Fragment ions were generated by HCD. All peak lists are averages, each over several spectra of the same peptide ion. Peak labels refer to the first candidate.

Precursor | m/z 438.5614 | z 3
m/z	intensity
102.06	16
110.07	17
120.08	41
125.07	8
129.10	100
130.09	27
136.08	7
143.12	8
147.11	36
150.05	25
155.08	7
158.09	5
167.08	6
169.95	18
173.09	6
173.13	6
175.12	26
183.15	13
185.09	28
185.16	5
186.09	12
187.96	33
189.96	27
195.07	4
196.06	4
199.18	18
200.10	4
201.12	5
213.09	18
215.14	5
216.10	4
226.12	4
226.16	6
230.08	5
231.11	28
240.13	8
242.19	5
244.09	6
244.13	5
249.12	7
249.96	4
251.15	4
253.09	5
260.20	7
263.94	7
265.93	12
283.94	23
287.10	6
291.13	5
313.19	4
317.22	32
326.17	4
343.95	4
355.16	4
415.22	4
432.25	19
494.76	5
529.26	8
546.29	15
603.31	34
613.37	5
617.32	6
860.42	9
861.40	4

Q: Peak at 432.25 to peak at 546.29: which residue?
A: The observed gap, 114.04, agrees with the residue mass of asparagine (N), 114.04.

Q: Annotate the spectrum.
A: y1 +K at 147.11, y2 +L at 260.20, y3 +G at 317.22, y4 +N(+0.98) at 432.25, y5 +N at 546.29, y6 +A at 617.32, y8 +NE at 860.42, y9++ +K at 494.76, b2 +DP at 213.09, b3 +I at 326.17, y1-H2O at 129.10, y1-NH3 at 130.09, y2-H2O at 242.19, y5-NH3 at 529.26, b2-H2O at 195.07, a2 at 185.09, int(NN(+0.98)G) at 287.10, immonium E at 102.06

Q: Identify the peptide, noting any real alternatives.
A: DPIKNEANN(+0.98)GLK
Estimated probability: 98%

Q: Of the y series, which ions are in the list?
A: y1, y2, y3, y4, y5, y6, y8 and y9.